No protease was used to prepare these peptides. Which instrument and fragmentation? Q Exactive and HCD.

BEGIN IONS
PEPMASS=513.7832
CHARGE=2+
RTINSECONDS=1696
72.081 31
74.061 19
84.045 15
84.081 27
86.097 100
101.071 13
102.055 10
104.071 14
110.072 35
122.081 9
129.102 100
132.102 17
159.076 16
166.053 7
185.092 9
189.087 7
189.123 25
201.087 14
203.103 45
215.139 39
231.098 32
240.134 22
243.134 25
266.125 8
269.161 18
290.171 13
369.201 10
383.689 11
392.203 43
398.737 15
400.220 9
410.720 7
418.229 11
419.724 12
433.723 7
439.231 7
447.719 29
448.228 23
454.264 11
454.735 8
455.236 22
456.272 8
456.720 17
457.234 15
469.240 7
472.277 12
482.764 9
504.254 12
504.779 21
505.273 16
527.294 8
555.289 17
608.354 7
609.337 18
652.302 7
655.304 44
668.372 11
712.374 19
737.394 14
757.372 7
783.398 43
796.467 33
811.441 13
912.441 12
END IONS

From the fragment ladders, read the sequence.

For precursor m/z 513.7832 and charge 2+: neutral mass 1025.552 Da.

We read the y series from the C-terminus, starting from water plus a proton (19.018):
y1 132.102: +113.084 = L/I
y2 189.123: +57.021 = G
y3 290.171: +101.048 = T
y4 418.229: +128.058 = Q
y5 555.289: +137.060 = H
y6 668.372: +113.083 = L/I
y7 796.467: +128.095 = K
Step from the last y ion to MH+: 230.09 = a gap (could be E + T, or M + V, in either order)

The b series is read from the N-terminus and starts from a proton (1.007):
b2 231.098: +230.091 = a gap (could be E + T, or M + V, in either order)
b4 472.277: +241.179 = a gap (could be K + L/I, in either order)
b5 609.337: +137.060 = H
b6 737.394: +128.057 = Q
Spacing between the final b ion and MH+ minus water: 271.15 = an unresolved gap

Reading, N- to C-terminus: [gap 230.091]KLHQTGL (unresolved stretches are given as masses). L stands for leucine or isoleucine, which have the same mass.

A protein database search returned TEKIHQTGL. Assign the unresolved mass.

TE accounts for the 230.091 gap (calc. 230.090).
Peptide mass: 1025.551 Da (calculated).

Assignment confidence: firm, 99%
Marked peaks: y1 (132.10), y2 (189.12), y3 (290.17), y4 (418.23), y5 (555.29), y6 (668.37), y7 (796.47), y7 2+ (398.74), b2 (231.10), b4 (472.28), b5 (609.34), b6 (737.39), b6 2+ (369.20), b7 2+ (419.72), y4-H2O (400.22), b4-H2O (454.26), b7-H2O 2+ (410.72), b8-H2O 2+ (439.23), a1 (74.06), a2 (203.10), prec-H2O 2+ (504.78), prec-NH3 2+ (505.27), int TG (159.08), int HQ (266.13), imm(E-H2O) (84.05), imm(K-NH3) (84.08), imm(L/I) (86.10), imm(Q) (101.07), imm(E) (102.06), imm(H) (110.07)
Likely also present: IEKGEAEHL [z=2] - b2 (243.13), y2 (269.16), y4 (469.24), y6 (655.30), b7 (757.37), y7 (783.40), y8 (912.44)